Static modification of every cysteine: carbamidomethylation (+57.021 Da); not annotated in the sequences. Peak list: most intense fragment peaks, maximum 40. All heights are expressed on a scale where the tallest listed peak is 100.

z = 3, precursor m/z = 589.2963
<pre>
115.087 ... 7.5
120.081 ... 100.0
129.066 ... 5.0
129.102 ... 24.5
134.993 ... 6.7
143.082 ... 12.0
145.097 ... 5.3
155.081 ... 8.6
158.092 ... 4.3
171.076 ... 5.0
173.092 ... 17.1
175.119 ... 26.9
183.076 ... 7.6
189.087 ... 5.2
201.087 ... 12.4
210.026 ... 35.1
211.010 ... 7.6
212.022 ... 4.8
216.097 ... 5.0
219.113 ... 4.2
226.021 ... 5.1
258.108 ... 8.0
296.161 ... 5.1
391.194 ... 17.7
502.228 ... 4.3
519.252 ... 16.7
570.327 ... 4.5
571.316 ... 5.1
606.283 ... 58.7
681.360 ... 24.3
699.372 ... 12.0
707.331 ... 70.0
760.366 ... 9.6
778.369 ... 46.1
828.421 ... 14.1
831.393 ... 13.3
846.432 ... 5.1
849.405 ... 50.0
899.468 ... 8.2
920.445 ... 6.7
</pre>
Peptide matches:
1) EALKEQFAAATSQSER 0.99
Mods: none; Elemental formula: C74H120N22O28; Mass error: +1.6 ppm; Explained intensity: 82%; Bond coverage: 10 of 15; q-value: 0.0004; From protein: Small ribosomal subunit protein uS14 (rpsN, P52858); Taxon: Synechococcus sp.; Observed mass: 1764.867 Da
Fragment matches: 115.087 is int AA-CO | 120.081 is imm(F) | 143.082 is int AA | 158.092 is y1-NH3 | 171.076 is int TS-H2O | 173.092 is a2 | 175.119 is y1 | 183.076 is b2-H2O | 189.087 is int TS | 201.087 is b2 | 216.097 is int SQ | 219.113 is int FA | 258.108 is int EQ | 296.161 is b3-H2O | 391.194 is y3 | 502.228 is y4-NH3 | 519.252 is y4 | 606.283 is y5 | 681.360 is b6-H2O | 699.372 is b6 | 707.331 is y6 | 778.369 is y7 | 828.421 is b7-H2O | 831.393 is y8-H2O | 846.432 is b7 | 849.405 is y8 | 899.468 is b8-H2O | 920.445 is y9

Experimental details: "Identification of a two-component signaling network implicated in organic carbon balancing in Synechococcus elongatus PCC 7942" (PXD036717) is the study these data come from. Taxon: Synechococcus elongatus PCC 7942 = FACHB-805. The study looks for two-component signaling proteins in Synechococcus elongatus PCC 7942 that may sense sugar or energy status, using a strain engineered to export sucrose (CscB-SPS). Proximity labeling with APEX2 fused to RpaA, CikB, ManS or NblS mapped the protein interactors of each factor against the parent strain without the fusion. The runs here are combined search outputs for each bait-versus-control comparison. Sample details: strain: PCC 7942; material: cells; genotype: sucrose export strain (CscB-SPS); extract: streptavidin-enriched biotinylated proteins; comparison: CikB-APEX2 bait versus parent strain without fusion. enzyme=trypsin. Data were collected on Q Exactive. These are deconvoluted peaks, so an ion of higher charge, the precursor included, can appear at its 1+ m/z.